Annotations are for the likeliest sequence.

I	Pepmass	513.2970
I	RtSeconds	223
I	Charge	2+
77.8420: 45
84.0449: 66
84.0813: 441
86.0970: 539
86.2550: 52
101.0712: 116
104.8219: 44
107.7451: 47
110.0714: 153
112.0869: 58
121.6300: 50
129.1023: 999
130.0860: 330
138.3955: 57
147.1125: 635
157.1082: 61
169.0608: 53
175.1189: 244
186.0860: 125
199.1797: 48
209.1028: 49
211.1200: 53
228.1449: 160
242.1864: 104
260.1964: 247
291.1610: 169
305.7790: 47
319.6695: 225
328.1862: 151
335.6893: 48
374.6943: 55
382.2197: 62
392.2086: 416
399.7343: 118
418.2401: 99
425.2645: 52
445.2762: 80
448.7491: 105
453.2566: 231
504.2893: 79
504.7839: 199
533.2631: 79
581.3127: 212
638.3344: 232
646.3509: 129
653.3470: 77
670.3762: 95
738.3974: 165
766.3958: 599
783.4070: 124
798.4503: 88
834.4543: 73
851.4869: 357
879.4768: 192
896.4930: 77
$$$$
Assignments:
129.1023  y1-H2O
147.1125  y1
766.3958  b8
86.0970  immonium L/I
84.0813  immonium K-NH3
851.4869  a9
130.0860  y1-NH3
260.1964  y2
638.3344  b7
453.2566  b5
319.6695  b7 2+
581.3127  b6
504.7839  parent-NH3 2+
879.4768  b9
291.1610  b6 2+
738.3974  a8
228.1449  b2
186.0860  internal-QG
101.0712  immonium Q
242.1864  y2-H2O
798.4503  y8
445.2762  y4
504.2893  parent-H2O 2+
84.0449  immonium Q-NH3
382.2197  b4
112.0869  immonium R-NH3
374.6943  b8-H2O 2+
211.1200  b2-NH3
425.2645  a5
Top candidate: RAPGAQGQLK, 99%
Modifications: none; Error: +1.6 ppm; Intensity explained: 73%; From protein: linoleate 8R-lipoxygenase (ASPBRDRAFT_127895, A0A1L9UH05); Position in protein: 1032-1041; Observed mass: 1024.579 Da

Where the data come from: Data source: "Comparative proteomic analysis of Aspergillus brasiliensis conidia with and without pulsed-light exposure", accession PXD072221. The sample material stems from Aspergillus brasiliensis CBS 101740. Sample details: strain: CBS 101740; material: conidia; treatment: pulsed light; dose: 1.24 J/cm2. The digestion used trypsin. Which instrument? Q Exactive HF.